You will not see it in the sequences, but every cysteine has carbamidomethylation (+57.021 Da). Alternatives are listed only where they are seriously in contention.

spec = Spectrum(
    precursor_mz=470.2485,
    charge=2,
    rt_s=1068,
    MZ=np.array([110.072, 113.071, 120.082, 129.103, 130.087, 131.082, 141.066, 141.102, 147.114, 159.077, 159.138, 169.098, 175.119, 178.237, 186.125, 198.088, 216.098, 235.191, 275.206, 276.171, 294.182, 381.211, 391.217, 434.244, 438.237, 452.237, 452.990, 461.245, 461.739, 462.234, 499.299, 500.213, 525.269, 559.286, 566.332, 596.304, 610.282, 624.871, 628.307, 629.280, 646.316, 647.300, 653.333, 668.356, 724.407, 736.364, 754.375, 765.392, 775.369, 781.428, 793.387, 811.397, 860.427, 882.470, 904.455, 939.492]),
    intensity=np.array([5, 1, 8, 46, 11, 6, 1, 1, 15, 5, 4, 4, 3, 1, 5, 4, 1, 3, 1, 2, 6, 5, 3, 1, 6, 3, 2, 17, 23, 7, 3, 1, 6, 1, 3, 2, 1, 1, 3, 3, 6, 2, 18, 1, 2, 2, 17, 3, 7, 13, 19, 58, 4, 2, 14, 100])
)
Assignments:
147.114  y1
294.182  y2
381.211  y3
596.304  y5
754.375  y7
811.397  y8
186.125  b2
559.286  b6
646.316  b7
793.387  b8
129.103  y1-H2O
130.087  y1-NH3
276.171  y2-H2O
736.364  y7-H2O
169.098  b2-NH3
628.307  b7-H2O
775.369  b8-H2O
765.392  a8
461.245  parent-H2O^2
461.739  parent-NH3^2
939.492  parent
131.082  int AS-CO
141.066  int AS-H2O
159.077  int AS
198.088  int SQ-H2O
216.098  int SQ
120.082  imm. F
Proposed peptide: KGASQSSFK
Match probability: 0.70

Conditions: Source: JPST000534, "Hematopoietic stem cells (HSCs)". The sample under study is from Mus musculus. Sample conditions: material: hematopoietic stem cells. Cleavage enzyme: trypsin. Source instrument: Orbitrap Fusion Lumos.